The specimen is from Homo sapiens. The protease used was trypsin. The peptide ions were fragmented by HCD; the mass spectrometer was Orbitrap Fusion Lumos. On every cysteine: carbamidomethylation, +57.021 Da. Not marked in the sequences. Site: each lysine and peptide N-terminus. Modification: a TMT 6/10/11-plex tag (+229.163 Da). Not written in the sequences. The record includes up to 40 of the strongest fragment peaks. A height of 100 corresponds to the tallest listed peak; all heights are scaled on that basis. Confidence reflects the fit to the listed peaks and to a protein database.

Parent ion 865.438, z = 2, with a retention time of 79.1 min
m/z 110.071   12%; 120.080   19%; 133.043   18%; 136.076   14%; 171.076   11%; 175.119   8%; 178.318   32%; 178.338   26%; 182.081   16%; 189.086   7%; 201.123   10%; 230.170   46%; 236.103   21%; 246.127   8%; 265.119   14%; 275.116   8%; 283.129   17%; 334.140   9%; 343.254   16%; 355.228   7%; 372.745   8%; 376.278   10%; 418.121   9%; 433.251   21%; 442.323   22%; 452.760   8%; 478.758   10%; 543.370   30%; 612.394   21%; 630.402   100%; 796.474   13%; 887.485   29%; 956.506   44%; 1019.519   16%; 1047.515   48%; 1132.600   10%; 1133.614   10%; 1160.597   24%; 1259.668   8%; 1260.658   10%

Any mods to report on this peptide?
No modification to report.

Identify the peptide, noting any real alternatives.
LVTSPCCIVTSTY
ID confidence: 0.99

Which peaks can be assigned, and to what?
b4: 630.402
b7: 1047.515
intact tag: 230.170
b3: 543.370
b6: 887.485
b8: 1160.597
b2: 442.323
b4-H2O: 612.394
immonium C(cam): 133.043
y2: 283.129
b1: 343.254
y1: 182.081
a7: 1019.519
immonium Y: 136.076
y2-H2O: 265.119
internal TS-H2O: 171.076
internal VT: 201.123
a8: 1132.600
internal PCC: 418.121
b9: 1259.668
internal TS: 189.086

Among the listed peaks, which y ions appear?
y1 and y2.

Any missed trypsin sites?
There are none.

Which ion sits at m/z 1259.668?
mz=1259.668; ion=b9; description=the first 9 residues (LVTSPCCIV), charge 1+